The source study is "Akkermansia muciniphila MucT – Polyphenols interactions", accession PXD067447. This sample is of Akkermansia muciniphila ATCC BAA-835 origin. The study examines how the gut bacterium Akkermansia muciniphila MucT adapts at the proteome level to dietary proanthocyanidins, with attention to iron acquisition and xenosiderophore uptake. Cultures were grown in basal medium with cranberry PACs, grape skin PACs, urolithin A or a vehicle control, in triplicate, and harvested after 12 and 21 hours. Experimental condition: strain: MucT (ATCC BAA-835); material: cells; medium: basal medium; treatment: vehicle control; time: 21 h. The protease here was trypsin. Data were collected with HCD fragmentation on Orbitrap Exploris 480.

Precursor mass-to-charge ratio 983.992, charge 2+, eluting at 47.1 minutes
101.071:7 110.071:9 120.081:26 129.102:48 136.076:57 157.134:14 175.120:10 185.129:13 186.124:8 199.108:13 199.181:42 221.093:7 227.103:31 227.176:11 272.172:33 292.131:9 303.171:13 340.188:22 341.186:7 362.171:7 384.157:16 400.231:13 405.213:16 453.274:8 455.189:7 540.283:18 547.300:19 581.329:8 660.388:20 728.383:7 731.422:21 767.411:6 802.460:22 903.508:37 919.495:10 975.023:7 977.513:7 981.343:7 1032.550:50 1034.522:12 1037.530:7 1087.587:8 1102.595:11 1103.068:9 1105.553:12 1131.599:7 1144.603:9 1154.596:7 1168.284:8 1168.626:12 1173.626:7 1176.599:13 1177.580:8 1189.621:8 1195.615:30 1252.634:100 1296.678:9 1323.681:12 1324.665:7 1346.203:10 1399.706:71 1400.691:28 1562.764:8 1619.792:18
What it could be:
- ALYGYFGYETAALFQPR (prob. 99%)
Modified residues: none
Calculated mass: 1965.9625 Da
Intensity explained: 54%
Bond coverage: 15 of 16
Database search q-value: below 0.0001
Species: Akkermansia muciniphila
Neutral mass: 1965.969 Da
Stretches of unproven order: A1-L2
Ion assignments:
mz,ion
175.120,y1 +R
272.172,y2 +P
400.231,y3 +Q
547.300,y4 +F
660.388,y5 +L
731.422,y6 +A
802.460,y7 +A
903.508,y8 +T
1032.550,y9 +E
1195.615,y10 +Y
1252.634,y11 +G
1399.706,y12 +F
1562.764,y13 +Y
1619.792,y14 +G
185.129,b2 +AL
405.213,b4 +YG
157.134,a2
221.093,internal YG
384.157,internal YGY
101.071,imm. Q
120.081,imm. F
136.076,imm. Y